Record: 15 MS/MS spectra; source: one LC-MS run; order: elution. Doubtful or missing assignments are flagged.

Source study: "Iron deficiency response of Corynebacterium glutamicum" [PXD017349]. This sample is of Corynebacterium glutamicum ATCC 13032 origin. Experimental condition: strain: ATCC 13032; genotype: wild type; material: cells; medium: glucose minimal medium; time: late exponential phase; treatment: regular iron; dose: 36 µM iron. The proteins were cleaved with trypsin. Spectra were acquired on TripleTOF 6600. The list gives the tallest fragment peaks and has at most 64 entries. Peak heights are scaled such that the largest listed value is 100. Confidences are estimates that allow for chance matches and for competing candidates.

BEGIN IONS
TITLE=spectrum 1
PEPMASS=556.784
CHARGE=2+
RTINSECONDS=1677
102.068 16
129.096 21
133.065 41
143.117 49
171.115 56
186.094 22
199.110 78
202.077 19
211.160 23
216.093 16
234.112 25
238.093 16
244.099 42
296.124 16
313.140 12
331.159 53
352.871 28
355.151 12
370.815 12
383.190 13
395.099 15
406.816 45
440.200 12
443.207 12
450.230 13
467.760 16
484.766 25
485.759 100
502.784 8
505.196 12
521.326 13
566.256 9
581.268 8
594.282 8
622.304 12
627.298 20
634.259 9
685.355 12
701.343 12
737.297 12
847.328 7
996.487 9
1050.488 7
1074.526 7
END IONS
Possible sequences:
1. AVANSEPLPTN [35%]
Measured neutral mass: 1111.553 Da
Assigned peaks: 171.12 b2 | 331.16 y3 | 143.12 a2 | 234.11 y2

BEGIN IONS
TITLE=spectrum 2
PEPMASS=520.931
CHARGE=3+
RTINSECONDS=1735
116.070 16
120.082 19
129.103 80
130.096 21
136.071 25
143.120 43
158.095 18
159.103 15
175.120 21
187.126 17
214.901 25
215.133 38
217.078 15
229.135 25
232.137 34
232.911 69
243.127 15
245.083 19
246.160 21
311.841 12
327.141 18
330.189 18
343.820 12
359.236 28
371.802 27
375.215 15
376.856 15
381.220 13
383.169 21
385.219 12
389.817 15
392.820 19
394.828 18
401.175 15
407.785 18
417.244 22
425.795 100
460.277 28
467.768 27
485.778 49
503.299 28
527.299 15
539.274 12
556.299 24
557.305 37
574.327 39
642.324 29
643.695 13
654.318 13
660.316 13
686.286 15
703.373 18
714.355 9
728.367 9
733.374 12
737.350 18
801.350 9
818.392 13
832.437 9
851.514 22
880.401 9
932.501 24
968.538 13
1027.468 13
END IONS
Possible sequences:
1. GIKVEDTDENTLAR [80%]
Measured neutral mass: 1559.771 Da
Assigned peaks: 143.12 a2 | 574.33 y5 | 557.31 y5-NH3 | 359.24 y3 | 246.16 y2 | 175.12 y1 | 158.10 y1-NH3 | 703.37 y6 | 818.39 y7

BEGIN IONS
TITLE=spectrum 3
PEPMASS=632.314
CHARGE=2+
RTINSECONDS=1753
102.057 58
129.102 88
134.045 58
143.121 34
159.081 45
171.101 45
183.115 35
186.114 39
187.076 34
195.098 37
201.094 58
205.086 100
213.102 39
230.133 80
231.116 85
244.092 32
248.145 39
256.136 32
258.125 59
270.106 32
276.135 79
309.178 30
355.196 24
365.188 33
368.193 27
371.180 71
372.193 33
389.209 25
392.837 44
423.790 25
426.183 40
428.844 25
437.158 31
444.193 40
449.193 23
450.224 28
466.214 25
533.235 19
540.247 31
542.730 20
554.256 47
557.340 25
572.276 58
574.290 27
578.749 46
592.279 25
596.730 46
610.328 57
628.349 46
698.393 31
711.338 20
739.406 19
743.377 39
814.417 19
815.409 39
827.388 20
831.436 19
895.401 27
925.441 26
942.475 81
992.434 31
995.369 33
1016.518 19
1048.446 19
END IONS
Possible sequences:
1. QFIKQDAEVAD [70%]
Measured neutral mass: 1262.613 Da
Assigned peaks: 205.09 y2 | 942.48 b8-H2O | 276.14 b2 | 258.13 b2-H2O | 134.05 y1 | 628.35 b5-NH3 | 743.38 b6-NH3 | 372.19 b3-NH3 | 814.42 b7-NH3 | 831.44 b7

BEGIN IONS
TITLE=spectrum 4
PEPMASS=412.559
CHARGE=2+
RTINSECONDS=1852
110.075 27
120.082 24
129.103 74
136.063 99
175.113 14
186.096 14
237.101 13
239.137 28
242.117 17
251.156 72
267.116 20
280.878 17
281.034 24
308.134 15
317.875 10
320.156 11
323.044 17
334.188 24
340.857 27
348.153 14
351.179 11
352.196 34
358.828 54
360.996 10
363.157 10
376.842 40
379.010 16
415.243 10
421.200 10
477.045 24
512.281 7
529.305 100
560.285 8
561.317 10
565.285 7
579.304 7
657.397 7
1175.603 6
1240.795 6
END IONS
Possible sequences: unidentified
Measured neutral mass: 823.103 Da

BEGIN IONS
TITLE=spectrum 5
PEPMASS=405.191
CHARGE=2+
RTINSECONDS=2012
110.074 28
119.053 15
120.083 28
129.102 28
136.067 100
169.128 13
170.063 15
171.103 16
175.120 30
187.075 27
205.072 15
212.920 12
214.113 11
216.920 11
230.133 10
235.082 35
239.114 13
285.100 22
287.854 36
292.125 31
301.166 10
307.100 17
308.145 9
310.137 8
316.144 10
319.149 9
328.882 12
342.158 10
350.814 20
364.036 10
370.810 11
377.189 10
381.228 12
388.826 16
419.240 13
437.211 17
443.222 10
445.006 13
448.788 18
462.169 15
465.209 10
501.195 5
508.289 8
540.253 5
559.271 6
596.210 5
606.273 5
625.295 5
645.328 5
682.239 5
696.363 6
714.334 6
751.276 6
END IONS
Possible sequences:
1. DADGYIR [45%]
Measured neutral mass: 808.367 Da
Assigned peaks: 175.12 y1 | 187.08 b2 | 508.29 y4

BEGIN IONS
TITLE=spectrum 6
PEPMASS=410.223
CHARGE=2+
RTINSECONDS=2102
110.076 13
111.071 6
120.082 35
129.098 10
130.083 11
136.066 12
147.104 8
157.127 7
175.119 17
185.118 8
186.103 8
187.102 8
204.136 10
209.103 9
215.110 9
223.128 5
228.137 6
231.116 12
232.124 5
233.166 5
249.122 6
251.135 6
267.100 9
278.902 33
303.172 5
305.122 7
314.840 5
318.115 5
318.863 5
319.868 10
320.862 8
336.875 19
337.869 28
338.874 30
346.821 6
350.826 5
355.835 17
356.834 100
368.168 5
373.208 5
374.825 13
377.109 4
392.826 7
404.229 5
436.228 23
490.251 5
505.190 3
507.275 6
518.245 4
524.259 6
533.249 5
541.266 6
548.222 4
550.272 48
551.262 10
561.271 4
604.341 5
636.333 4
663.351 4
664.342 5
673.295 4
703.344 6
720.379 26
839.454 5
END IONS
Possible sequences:
1. VGINGFGR [85%]
Matched intensity: 24%
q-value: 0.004
Measured neutral mass: 818.431 Da
Assigned peaks: 550.27 y5 | 120.08 immonium F | 720.38 y7 | 436.23 y4 | 175.12 y1 | 215.11 y2-NH3 | 703.34 y7-NH3 | 533.25 y5-NH3 | 663.35 y6

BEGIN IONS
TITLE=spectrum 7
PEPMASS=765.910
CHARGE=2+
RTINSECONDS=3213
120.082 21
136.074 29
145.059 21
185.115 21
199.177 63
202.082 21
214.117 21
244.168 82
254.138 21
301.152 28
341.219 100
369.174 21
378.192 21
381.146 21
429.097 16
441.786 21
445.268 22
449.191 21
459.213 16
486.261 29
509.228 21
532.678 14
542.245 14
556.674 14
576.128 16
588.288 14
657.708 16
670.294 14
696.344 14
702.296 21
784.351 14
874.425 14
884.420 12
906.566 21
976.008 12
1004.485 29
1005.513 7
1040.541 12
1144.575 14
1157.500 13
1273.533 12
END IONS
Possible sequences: no peptide assigned
Measured neutral mass: 1529.805 Da

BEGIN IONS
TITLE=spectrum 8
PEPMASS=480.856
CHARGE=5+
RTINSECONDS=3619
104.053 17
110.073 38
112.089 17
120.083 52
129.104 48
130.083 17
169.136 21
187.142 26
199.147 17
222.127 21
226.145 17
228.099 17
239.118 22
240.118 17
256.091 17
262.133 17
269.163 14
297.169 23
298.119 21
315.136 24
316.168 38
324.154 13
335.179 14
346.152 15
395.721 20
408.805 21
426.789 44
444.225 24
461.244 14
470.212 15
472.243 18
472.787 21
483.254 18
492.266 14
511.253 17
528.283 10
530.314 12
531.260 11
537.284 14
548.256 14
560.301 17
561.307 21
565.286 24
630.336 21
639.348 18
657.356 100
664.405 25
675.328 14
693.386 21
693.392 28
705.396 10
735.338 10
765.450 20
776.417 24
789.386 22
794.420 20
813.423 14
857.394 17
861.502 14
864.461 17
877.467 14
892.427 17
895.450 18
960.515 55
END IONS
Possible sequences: no peptide assigned
Measured neutral mass: 2399.244 Da

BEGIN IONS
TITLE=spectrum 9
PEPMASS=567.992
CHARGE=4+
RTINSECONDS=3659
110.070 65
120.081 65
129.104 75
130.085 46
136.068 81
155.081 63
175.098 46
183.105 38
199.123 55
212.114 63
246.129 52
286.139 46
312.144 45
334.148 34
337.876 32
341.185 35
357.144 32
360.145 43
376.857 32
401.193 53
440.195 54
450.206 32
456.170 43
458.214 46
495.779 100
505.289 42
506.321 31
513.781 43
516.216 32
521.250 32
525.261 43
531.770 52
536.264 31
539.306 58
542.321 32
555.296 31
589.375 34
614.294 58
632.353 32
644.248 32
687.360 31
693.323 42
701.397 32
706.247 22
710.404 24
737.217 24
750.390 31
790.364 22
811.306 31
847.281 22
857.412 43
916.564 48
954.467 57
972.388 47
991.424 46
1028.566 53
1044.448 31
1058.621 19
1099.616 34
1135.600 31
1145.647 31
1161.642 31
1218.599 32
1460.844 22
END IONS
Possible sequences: unidentified
Measured neutral mass: 2267.939 Da

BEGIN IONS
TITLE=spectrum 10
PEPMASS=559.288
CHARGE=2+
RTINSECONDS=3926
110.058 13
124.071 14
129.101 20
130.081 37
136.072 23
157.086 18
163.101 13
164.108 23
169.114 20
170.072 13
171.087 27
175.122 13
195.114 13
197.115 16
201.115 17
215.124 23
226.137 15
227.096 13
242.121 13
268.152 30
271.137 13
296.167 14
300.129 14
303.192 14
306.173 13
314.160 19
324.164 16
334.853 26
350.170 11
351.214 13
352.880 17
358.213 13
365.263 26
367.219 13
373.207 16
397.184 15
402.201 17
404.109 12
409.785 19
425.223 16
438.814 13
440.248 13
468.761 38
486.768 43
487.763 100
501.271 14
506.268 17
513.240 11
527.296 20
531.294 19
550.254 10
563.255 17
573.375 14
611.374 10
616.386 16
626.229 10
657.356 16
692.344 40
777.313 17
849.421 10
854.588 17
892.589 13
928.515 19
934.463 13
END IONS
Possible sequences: unidentified
Measured neutral mass: 1116.561 Da

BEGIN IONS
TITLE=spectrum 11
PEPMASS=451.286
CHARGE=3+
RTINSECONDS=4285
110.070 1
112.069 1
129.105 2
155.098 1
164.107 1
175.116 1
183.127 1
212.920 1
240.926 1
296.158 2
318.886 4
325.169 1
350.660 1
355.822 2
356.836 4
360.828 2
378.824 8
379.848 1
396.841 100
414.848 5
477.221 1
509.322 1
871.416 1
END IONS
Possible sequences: no confident match
Measured neutral mass: 1350.836 Da

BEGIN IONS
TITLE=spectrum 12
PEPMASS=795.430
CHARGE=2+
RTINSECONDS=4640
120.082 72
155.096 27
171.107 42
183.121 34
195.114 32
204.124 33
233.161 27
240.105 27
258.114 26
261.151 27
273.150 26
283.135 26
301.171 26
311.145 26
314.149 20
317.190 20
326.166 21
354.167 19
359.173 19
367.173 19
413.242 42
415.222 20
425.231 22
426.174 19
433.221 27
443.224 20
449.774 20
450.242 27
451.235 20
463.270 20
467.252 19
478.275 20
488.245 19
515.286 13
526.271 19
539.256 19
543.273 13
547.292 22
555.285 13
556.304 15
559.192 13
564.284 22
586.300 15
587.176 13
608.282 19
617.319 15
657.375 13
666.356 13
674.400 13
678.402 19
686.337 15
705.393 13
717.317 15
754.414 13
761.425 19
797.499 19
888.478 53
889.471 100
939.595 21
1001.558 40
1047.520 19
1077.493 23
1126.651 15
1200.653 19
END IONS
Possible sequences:
1. LFAQELPLLDSTSR [60%]
Measured neutral mass: 1588.845 Da
Assigned peaks: 120.08 immonium F | 888.48 y8 | 1001.56 y9 | 233.16 a2 | 443.22 b4-NH3

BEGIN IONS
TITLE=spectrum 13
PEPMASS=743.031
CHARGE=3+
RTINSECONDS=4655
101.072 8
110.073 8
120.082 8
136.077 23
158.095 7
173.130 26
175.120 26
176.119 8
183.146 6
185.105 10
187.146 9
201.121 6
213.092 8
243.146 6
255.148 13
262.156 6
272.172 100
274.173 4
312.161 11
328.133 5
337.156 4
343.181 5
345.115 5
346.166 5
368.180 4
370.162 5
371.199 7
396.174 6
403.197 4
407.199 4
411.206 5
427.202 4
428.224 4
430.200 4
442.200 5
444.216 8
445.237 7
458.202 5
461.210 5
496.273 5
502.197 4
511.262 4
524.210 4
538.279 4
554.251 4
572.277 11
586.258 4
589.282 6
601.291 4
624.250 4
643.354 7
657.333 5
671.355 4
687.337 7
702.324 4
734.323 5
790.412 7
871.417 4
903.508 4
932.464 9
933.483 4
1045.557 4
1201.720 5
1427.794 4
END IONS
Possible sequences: unknown
Measured neutral mass: 2226.071 Da

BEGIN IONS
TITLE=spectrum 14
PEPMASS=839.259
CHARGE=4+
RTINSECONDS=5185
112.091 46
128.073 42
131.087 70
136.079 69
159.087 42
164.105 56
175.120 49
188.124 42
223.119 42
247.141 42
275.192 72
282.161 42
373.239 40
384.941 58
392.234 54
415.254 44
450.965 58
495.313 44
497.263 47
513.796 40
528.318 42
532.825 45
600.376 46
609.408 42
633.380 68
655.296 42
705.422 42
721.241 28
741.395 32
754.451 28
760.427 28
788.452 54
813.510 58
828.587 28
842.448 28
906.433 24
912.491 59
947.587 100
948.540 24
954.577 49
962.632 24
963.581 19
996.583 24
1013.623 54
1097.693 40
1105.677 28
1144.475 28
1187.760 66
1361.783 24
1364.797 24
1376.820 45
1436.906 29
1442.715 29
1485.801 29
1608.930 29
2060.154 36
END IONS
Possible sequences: no peptide assigned
Measured neutral mass: 3353.007 Da

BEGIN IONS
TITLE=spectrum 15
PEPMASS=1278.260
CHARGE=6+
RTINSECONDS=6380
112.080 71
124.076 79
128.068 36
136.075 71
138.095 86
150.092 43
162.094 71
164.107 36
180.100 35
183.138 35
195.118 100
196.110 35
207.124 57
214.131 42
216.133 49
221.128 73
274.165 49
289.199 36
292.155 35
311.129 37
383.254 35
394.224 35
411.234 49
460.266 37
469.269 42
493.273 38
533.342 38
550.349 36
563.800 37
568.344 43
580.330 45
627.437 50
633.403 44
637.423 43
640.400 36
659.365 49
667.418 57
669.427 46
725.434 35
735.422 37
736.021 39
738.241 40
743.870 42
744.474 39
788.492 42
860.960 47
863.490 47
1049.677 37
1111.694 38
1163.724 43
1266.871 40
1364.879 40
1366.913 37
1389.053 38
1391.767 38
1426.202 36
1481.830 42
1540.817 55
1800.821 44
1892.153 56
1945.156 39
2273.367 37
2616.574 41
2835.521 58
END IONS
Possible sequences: unknown
Measured neutral mass: 7663.516 Da